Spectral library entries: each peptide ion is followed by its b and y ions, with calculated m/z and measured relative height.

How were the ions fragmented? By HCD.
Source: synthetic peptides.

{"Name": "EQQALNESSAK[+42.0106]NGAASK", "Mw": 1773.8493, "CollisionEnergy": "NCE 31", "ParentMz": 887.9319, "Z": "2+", "peak_mz": [147.113, 234.145, 258.108, 305.182, 376.219, 386.167, 433.241, 457.204, 547.283, 570.288, 717.389, 788.426, 813.374, 875.458, 962.490, 1091.533, 1205.576, 1318.660, 1389.697, 1517.755], "abundance": [4, 17, 25, 23, 5, 18, 24, 24, 36, 13, 31, 17, 4, 36, 65, 46, 100, 44, 24, 13], "assignment": ["y1", "y2", "b2", "y3", "y4", "b3", "y5", "b4", "y6", "b5", "y7", "y8", "b7", "y9", "y10", "y11", "y12", "y13", "y14", "y15"]}

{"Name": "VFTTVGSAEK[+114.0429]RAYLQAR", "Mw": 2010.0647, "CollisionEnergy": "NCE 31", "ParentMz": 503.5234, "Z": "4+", "peak_mz": [175.119, 247.144, 374.215, 439.254, 440.577, 469.588, 487.299, 488.595, 521.618, 555.301, 560.323, 624.844, 650.362, 660.363, 703.879, 732.389, 781.924, 832.447, 882.971, 883.465], "abundance": [1, 8, 3, 2, 1, 2, 2, 2, 5, 2, 9, 10, 2, 12, 19, 100, 48, 24, 5, 3], "assignment": ["y1", "b2", "y3", "y7 2+", "y10 3+", "y11 3+", "y4", "y12 3+", "y13 3+", "y14 3+", "y8 2+", "y9 2+", "y5", "y10 2+", "y11 2+", "y12 2+", "y13 2+", "y14 2+", "y15 2+", "b15 2+"]}

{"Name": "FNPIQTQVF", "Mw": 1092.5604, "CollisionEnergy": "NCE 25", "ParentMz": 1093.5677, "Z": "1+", "peak_mz": [262.119, 359.171, 472.255, 600.314, 622.320, 701.362, 829.420, 832.456, 928.489], "abundance": [23, 26, 34, 54, 24, 42, 54, 91, 100], "assignment": ["b2", "b3", "b4", "b5", "y5", "b6", "b7", "y7", "b8"]}

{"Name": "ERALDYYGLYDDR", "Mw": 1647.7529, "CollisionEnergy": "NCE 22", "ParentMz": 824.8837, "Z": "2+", "peak_mz": [290.146, 585.299, 760.362, 1064.468, 1359.622], "abundance": [100, 67, 33, 33, 33], "assignment": ["y2", "b5", "y12 2+", "y8", "b11"]}

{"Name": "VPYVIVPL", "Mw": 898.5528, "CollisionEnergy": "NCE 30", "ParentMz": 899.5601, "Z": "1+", "peak_mz": [197.128, 229.155, 328.223, 360.192, 459.260, 572.344, 671.413], "abundance": [8, 14, 4, 79, 56, 100, 23], "assignment": ["b2", "y2", "y3", "b3", "b4", "b5", "b6"]}

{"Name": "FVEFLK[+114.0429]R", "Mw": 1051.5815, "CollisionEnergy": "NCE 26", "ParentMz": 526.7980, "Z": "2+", "peak_mz": [175.119, 247.144, 376.187, 403.730, 417.257, 453.264, 523.255, 530.341, 677.409, 806.452, 905.520], "abundance": [5, 40, 13, 4, 10, 6, 3, 16, 34, 100, 7], "assignment": ["y1", "b2", "b3", "y5 2+", "y2", "y6 2+", "b4", "y3", "y4", "y5", "y6"]}

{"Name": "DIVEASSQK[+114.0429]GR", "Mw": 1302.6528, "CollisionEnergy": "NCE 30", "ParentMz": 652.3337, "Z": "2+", "peak_mz": [175.119, 229.118, 232.140, 328.187, 345.188, 388.704, 424.223, 457.229, 474.278, 488.744, 528.266, 538.278, 602.337, 615.298, 689.369, 776.401, 847.438, 976.481, 1072.527, 1075.549], "abundance": [3, 100, 12, 31, 2, 3, 8, 18, 11, 6, 8, 28, 12, 2, 29, 76, 88, 94, 1, 33], "assignment": ["y1", "b2", "y2", "b3", "y5 2+", "y6 2+", "y7 2+", "b4", "y3", "y8 2+", "b5", "y9 2+", "y4", "b6", "y5", "y6", "y7", "y8", "b9", "y9"]}

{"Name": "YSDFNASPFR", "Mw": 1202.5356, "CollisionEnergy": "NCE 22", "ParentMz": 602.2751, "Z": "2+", "peak_mz": [175.119, 251.103, 322.187, 366.130, 419.240, 419.714, 477.227, 506.272, 513.198, 520.743, 577.309, 627.241, 691.352, 698.278, 785.310, 838.421, 953.448, 1029.431, 1040.480], "abundance": [7, 51, 4, 44, 66, 3, 5, 96, 16, 6, 66, 16, 87, 21, 11, 46, 100, 3, 49], "assignment": ["y1", "b2", "y2", "b3", "y3", "y7 2+", "y8 2+", "y4", "b4", "y9 2+", "y5", "b5", "y6", "b6", "b7", "y7", "y8", "b9", "y9"]}

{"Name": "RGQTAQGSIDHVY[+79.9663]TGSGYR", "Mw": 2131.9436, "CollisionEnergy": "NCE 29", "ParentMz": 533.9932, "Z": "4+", "peak_mz": [175.119, 222.122, 257.640, 342.188, 350.180, 395.204, 443.236, 482.236, 514.273, 539.257, 560.235, 617.748, 640.305, 642.332, 674.290, 699.353, 717.806, 746.317, 747.330, 810.346, 883.335, 982.403, 1119.462], "abundance": [5, 8, 4, 14, 3, 8, 79, 4, 68, 12, 19, 22, 14, 8, 15, 3, 27, 100, 30, 8, 24, 16, 3], "assignment": ["y1", "b4 2+", "b5 2+", "b3", "b7 2+", "y3", "b4", "y4", "b5", "y5", "y9 2+", "y10 2+", "y6", "b6", "y11 2+", "b7", "y12 2+", "y13 2+", "b13 2+", "y14 2+", "y7", "y8", "y9"]}

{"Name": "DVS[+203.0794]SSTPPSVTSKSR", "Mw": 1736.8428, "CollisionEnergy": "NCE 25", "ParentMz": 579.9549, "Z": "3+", "peak_mz": [175.119, 215.103, 479.769, 530.293, 573.809, 617.325, 762.381, 958.532, 1059.579, 1146.611], "abundance": [4, 65, 75, 19, 14, 30, 70, 100, 14, 12], "assignment": ["y1", "b2", "y9 2+", "y10 2+", "y11 2+", "y12 2+", "y13 2+", "y9", "y10", "y11"]}

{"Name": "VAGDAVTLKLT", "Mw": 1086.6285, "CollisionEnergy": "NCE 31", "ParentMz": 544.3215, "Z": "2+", "peak_mz": [120.066, 171.113, 228.134, 233.150, 343.161, 361.245, 414.198, 474.329, 513.267, 575.376, 614.314, 674.445, 745.482, 855.493, 860.509, 917.530, 968.578, 988.567], "abundance": [14, 100, 14, 16, 30, 54, 32, 18, 7, 50, 4, 31, 20, 5, 9, 73, 6, 41], "assignment": ["y1", "b2", "b3", "y2", "b4", "y3", "b5", "y4", "b6", "y5", "b7", "y6", "y7", "b9", "y8", "y9", "b10", "y10"]}